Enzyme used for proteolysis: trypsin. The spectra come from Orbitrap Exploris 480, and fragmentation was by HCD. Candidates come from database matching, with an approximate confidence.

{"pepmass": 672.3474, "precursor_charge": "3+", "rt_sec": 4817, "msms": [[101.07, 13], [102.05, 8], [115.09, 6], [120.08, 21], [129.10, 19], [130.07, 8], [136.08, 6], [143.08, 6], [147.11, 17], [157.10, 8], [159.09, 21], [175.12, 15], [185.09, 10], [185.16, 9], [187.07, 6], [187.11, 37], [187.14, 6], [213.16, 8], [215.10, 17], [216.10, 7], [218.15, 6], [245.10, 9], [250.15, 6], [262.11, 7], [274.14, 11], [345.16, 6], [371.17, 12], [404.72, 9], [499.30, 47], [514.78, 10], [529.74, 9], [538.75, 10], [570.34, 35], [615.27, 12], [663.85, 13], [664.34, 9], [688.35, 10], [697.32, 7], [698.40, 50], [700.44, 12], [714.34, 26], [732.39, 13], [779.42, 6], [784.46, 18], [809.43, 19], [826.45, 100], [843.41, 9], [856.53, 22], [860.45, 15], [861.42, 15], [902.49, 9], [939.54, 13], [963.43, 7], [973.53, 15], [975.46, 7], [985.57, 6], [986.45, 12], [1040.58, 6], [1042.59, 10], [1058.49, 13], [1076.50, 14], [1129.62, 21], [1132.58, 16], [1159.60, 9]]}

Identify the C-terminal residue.
The residue is arginine (R).

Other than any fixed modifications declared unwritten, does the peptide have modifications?
Modifications to report: none.

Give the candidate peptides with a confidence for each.
ADKDNAVFNTIQQAPNLR - high, 99%

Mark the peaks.
Imm-Q = 101.07, Imm-F = 120.08, y1 = 175.12, b2 = 187.07, int(NT) = 216.10, y4++ = 250.15, y4 = 499.30, b10-H2O++ = 529.74, b10++ = 538.75, y5 = 570.34, b6 = 615.27, b7-NH3 = 697.32, y6 = 698.40, b7 = 714.34, y7-NH3 = 809.43, y7 = 826.45, b8 = 861.42, y8 = 939.54, b9 = 975.46, y9 = 1040.58, b10-H2O = 1058.49, b10 = 1076.50
Apparently also in the isolation window: SPWLQSVNVDAK, 2+, precursor 672.36. Ions: y1 = 147.11, b2 = 185.09, y2 = 218.15, b3 = 371.17, y7 = 732.39, y8 = 860.45, y9 = 973.53